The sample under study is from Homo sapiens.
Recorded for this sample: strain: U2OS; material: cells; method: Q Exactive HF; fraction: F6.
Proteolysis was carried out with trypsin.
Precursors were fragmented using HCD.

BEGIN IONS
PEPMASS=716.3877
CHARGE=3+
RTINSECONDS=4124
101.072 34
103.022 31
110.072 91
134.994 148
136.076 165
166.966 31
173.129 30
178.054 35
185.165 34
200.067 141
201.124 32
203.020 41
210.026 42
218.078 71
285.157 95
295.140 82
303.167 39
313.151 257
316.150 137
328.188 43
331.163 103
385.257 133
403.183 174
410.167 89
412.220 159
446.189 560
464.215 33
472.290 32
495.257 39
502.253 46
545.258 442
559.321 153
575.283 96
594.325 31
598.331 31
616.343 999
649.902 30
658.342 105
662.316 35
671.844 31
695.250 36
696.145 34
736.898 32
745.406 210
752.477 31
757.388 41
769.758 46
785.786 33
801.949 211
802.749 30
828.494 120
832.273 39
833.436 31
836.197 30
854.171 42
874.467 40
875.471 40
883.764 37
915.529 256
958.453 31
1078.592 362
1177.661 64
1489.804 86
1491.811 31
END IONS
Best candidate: (+43.01)-SSLDVLPSQVYSLVGSSPLR
Confidence: 0.99
PTMs: carbamylation on the N-terminus | Cleavages seen: 13 of 19 | Source protein: Homeodomain-interacting protein kinase 1 (HIPK1, Q86Z02) | Residues: 856-875 | Taxon: Homo sapiens | Precursor neutral mass: 2146.141 Da | Order not fixed by the main ion series: S1-S2, P7-Q9, L13-V14, P18-R20
Interpreted peaks: 101.072 [imm(Q)]; 136.076 [imm(Y)]; 173.129 [internal SL-CO]; 200.067 [b2-H2O]; 201.124 [internal SL]; 218.078 [b2]; 303.167 [a3]; 313.151 [b3-H2O]; 316.150 [internal SLD]; 328.188 [internal LDV]; 331.163 [b3]; 385.257 [y3]; 412.220 [internal PSQV]; 446.189 [b4]; 472.290 [y4]; 545.258 [b5]; 559.321 [y5]; 575.283 [internal PSQVY]; 598.331 [y6-H2O]; 616.343 [y6]; 658.342 [b6]; 662.316 [internal PSQVYS]; 736.898 [y14-NH3^2]; 745.406 [y14^2]; 801.949 [y15^2]; 828.494 [y8]; 915.529 [y9]; 1078.592 [y10]; 1177.661 [y11]; 1489.804 [y14]